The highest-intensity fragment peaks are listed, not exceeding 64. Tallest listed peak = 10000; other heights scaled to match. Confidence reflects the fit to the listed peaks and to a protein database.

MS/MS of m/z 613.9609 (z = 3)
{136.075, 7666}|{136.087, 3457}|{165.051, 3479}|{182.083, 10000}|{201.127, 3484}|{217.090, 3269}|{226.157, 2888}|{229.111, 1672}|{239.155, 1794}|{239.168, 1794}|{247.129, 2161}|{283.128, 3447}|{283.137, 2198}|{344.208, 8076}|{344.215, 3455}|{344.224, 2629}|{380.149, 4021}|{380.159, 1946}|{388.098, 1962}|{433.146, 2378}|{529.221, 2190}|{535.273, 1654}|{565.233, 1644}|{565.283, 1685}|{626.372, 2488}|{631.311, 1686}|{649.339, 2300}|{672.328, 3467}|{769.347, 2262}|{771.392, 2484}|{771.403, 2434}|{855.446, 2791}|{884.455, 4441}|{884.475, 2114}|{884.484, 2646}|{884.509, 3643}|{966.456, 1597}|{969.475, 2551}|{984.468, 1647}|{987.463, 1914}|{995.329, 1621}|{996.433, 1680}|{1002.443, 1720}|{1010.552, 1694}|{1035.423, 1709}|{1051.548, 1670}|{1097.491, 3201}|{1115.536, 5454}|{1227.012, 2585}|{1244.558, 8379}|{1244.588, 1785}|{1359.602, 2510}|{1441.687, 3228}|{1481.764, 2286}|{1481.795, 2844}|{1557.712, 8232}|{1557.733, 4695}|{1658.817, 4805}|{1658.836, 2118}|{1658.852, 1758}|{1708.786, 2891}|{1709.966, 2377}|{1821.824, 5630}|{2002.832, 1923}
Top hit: LPKSLSEECQEVVDTY
Confidence in the match: probable, 90%
Modified residues: none
Matched intensity: 28%
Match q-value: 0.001
From protein: Prosaposin (PSAP, P07602)
Taxon: Homo sapiens
Neutral mass: 1838.861 Da
Order not fixed by the main ion series: L1-E8, V13-D14
Peak labels: [(182.083, "y1+"), (283.128, "y2+"), (884.475, "b8+"), (987.463, "b9+"), (1115.536, "b10+"), (1244.588, "b11+"), (672.328, "b12++"), (1557.733, "b14+"), (1658.817, "b15+"), (380.149, "y3-H2O+"), (1708.786, "y15-H2O+"), (969.475, "b9-H2O+"), (136.075, "immonium Y")]

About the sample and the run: Sample organism: Homo sapiens. Experimental condition: run type: fraction series; strain: IHW09052; material: HLA-homozygous B lymphoblastoid cells; medium: RPMI with 15% fetal bovine serum and sodium pyruvate; extract: HLA-DQ-bound peptides (SPVL3 antibody affinity eluate); fraction: RP-HPLC fraction 24. Take into account that no protease digestion was applied to these peptides. Mass spectrometer used: TripleTOF 5600.